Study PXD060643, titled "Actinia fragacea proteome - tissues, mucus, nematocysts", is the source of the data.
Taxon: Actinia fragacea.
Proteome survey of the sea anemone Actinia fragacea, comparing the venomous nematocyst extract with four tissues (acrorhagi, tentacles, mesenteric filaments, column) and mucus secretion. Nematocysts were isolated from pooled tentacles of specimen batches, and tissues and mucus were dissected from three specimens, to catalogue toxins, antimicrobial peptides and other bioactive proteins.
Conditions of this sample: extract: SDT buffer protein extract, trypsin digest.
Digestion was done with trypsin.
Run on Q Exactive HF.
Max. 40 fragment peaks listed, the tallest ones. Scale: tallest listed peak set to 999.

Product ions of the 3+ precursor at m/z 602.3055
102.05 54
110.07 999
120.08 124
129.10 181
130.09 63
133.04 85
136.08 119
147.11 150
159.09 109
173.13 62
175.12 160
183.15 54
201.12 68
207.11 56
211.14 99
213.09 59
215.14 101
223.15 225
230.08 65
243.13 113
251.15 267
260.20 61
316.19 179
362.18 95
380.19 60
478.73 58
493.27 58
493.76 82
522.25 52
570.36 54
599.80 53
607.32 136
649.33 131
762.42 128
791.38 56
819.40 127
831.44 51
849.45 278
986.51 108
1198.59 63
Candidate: HLEINPDHSIMETLR
Reliability: confident
Mods: none
Molecular formula: C77H125N23O25S
Calculated monoisotopic mass: 1803.8938 Da
Precursor error: +0.5 ppm
Share of listed intensity explained: 71%
Bonds covered: 9 of 14
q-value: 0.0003
Protein: Heat shock protein HSP 90-alpha-like (LOC116301725, A0A6P8IJR4)
Position in protein: 627-641
Residues the ladder does not order: H1-L2, P6-D7, M11-L14
Peak assignments:
102.05 54 imm. E
110.07 999 imm. H
120.08 124 unassigned
129.10 181 unassigned
130.09 63 unassigned
133.04 85 unassigned
136.08 119 unassigned
147.11 150 unassigned
159.09 109 unassigned
173.13 62 internal SI-CO
175.12 160 y1
183.15 54 unassigned
201.12 68 internal SI
207.11 56 unassigned
211.14 99 unassigned
213.09 59 internal PD
215.14 101 internal TL
223.15 225 a2
230.08 65 unassigned
243.13 113 internal LE
251.15 267 b2
260.20 61 unassigned
316.19 179 unassigned
362.18 95 b3-H2O
380.19 60 b3
478.73 58 b8^2
493.27 58 b4
493.76 82 y8^2
522.25 52 b9^2
570.36 54 unassigned
599.80 53 y10^2
607.32 136 b5
649.33 131 y5
762.42 128 y6
791.38 56 unassigned
819.40 127 b7
831.44 51 y7-H2O
849.45 278 y7
986.51 108 y8
1198.59 63 y10